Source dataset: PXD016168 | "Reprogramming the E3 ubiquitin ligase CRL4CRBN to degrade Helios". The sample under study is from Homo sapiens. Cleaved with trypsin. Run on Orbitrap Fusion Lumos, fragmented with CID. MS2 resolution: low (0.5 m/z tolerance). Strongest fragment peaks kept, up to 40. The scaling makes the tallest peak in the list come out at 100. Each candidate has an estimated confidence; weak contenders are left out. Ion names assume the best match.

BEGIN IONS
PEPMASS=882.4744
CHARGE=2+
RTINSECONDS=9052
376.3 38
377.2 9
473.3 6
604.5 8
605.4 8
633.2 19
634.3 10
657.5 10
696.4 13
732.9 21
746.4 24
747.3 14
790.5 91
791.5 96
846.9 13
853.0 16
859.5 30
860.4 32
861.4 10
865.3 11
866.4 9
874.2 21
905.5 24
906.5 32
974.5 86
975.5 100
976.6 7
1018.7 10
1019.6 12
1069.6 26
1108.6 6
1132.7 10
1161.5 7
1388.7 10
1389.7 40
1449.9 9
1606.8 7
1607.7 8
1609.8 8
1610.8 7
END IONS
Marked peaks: [(376.3, "y1"), (377.2, "y1 isotope"), (473.3, "y2-H2O"), (604.5, "y3"), (605.4, "a3"), (633.2, "b3"), (634.3, "b3 isotope"), (746.4, "b4"), (747.3, "b4 isotope"), (790.5, "y4"), (859.5, "b5"), (905.5, "y5"), (974.5, "b6"), (1018.7, "y6"), (1388.7, "b9")]
Candidate: [TMT6plex]-C[Carbamidomethyl]NEIIN[Deamidated]WLDK[TMT6plex]
Match confidence: high
Modified residues: a TMT 6/10/11-plex tag on the N-terminus, carbamidomethylation on C1, deamidation on N6 and a TMT 6/10/11-plex tag on K10
Precursor mass error: +0.7 ppm
Protein: Heat shock cognate 71 kDa protein (HSPA8, P11142)
Taxon: Homo sapiens
Precursor neutral mass: 1762.934 Da
Order not fixed by the main ion series: C1-E3, L8-D9